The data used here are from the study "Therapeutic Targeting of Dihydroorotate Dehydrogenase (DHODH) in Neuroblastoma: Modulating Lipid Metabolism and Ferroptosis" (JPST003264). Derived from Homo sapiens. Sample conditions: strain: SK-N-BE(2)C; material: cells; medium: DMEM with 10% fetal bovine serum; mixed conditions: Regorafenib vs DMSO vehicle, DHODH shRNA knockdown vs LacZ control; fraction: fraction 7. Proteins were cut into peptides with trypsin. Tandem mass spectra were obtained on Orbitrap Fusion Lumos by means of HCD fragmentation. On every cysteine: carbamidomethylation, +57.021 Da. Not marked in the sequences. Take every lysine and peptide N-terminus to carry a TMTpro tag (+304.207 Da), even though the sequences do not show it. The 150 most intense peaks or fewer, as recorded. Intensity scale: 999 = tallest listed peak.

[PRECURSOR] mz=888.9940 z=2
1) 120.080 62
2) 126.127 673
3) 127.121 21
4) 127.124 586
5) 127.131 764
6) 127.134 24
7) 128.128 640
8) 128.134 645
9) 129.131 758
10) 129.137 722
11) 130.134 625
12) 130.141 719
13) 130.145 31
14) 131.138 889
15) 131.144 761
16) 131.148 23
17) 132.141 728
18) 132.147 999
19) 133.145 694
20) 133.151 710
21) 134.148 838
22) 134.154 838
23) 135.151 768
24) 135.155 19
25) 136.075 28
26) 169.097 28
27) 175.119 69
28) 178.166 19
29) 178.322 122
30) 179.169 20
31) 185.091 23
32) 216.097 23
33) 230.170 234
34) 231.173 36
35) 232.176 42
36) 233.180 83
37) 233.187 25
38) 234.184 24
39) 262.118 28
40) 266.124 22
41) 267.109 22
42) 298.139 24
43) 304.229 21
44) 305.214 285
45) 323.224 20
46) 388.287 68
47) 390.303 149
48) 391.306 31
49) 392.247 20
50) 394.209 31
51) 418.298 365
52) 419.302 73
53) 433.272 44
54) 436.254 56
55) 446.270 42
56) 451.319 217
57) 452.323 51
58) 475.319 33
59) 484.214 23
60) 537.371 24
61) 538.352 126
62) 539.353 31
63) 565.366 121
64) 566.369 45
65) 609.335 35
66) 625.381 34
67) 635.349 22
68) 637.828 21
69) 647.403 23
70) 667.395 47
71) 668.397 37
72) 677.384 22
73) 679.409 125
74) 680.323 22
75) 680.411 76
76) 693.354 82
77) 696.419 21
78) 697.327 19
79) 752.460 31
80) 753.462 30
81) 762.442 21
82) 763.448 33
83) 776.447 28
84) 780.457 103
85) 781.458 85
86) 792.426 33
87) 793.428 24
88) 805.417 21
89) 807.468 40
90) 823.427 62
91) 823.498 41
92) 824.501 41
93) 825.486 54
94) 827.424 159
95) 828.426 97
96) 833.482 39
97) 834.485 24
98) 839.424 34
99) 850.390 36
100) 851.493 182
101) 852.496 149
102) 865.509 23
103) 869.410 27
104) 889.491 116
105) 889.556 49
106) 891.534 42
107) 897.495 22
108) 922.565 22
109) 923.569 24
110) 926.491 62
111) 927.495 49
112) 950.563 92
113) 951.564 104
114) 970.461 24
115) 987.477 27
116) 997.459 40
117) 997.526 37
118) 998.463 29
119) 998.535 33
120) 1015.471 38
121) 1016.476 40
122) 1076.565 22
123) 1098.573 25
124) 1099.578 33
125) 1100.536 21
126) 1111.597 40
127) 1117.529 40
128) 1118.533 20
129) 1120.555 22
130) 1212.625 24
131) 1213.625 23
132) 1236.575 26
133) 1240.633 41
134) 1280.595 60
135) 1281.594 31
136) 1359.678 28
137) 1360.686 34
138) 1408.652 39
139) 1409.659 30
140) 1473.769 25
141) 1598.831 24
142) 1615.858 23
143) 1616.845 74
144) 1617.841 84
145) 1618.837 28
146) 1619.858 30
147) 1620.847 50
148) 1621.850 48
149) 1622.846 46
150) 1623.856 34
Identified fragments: 120.080 = imm F; 126.127 = reporter ion; 127.121 = reporter ion; 127.124 = reporter ion; 127.131 = reporter ion; 127.134 = reporter ion; 128.128 = reporter ion; 128.134 = reporter ion; 129.131 = reporter ion; 129.137 = reporter ion; 130.134 = reporter ion; 130.141 = reporter ion; 130.145 = reporter ion; 131.138 = reporter ion; 131.144 = reporter ion; 131.148 = reporter ion; 132.141 = reporter ion; 132.147 = reporter ion; 133.145 = reporter ion; 133.151 = reporter ion; 134.148 = reporter ion; 134.154 = reporter ion; 135.151 = reporter ion; 135.155 = reporter ion; 305.214 = intact tag; 390.303 = a1; 391.306 = a1 M+1; 418.298 = b1; 419.302 = b1 M+1; 451.319 = y1; 452.323 = y1 M+1; 537.371 = a2; 538.352 = y2; 539.353 = y2 M+1; 565.366 = b2; 566.369 = b2 M+1; 667.395 = y3; 668.397 = y3 M+1; 679.409 = b3; 680.411 = b3 M+1; 752.460 = a4; 753.462 = a4 M+1; 762.442 = b4-H2O; 780.457 = b4; 781.458 = b4 M+1; 823.498 = a5; 824.501 = a5 M+1; 827.424 = y4; 828.426 = y4 M+1; 833.482 = b5-H2O; 834.485 = b5-H2O M+1; 851.493 = b5; 852.496 = b5 M+1; 922.565 = a6; 923.569 = a6 M+1; 926.491 = y5; 927.495 = y5 M+1; 950.563 = b6; 951.564 = b6 M+1; 997.526 = y6; 998.535 = y6 M+1; 1098.573 = y7; 1099.578 = y7 M+1; 1212.625 = y8; 1213.625 = y8 M+1; 1359.678 = y9; 1360.686 = y9 M+1
Candidate: LFNTAVCESK
Probability: 0.99
Modified residues: only the fixed ones
Molecular formula: C66[13C]14H131N15[15N]4O23S
Monoisotopic mass: 1775.9737 Da
Explained intensity: 84%
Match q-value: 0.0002
From protein: N-alpha-acetyltransferase 15, NatA auxiliary subunit (NAA15, Q9BXJ9)
Residues: 715-724
Protein's organism: Homo sapiens